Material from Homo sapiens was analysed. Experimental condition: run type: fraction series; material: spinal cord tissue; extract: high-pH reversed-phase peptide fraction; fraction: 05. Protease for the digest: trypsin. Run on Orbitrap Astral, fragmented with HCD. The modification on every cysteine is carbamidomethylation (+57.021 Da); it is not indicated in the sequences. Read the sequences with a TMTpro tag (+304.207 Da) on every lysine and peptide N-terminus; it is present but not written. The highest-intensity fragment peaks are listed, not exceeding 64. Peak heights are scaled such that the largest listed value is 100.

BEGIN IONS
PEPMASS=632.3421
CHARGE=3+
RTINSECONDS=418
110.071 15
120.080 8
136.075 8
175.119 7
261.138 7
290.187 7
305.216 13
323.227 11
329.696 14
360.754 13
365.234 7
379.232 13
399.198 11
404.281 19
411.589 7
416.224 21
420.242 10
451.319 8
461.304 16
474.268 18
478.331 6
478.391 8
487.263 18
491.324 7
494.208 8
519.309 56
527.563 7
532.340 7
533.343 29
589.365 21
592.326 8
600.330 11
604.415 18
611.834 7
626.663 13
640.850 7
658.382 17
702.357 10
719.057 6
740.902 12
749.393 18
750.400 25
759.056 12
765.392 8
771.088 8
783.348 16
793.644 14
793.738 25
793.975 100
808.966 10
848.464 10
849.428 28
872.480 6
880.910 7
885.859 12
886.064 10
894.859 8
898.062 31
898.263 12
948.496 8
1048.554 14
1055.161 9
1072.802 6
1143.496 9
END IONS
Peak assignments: 175.119: y(1) +R | 416.224: y(4) +PSG | 487.263: y(5) +A | 702.357: y(7) +SQ | 849.428: y(8) +F | 948.496: y(9) +V | 404.281: b(1) +V | 461.304: b(2) +G | 589.365: b(3) +Q | 749.393: b(4) +C | 848.464: b(5) +V | 399.198: y(4)-NH3 | 626.663: precursor-NH3³⁺ | 120.080: Imm-F | 305.216: tag ion
Ranked matches:
* VGQCVVVFSQAPSGR, confident
PTMs: only the fixed ones | Molecular formula: C76[13C]7H136N22[15N]2O24S | Mass error: -0.6 ppm | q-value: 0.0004 | Protein: F-box only protein 42 (FBXO42, Q6P3S6) | Observed mass: 1894.004 Da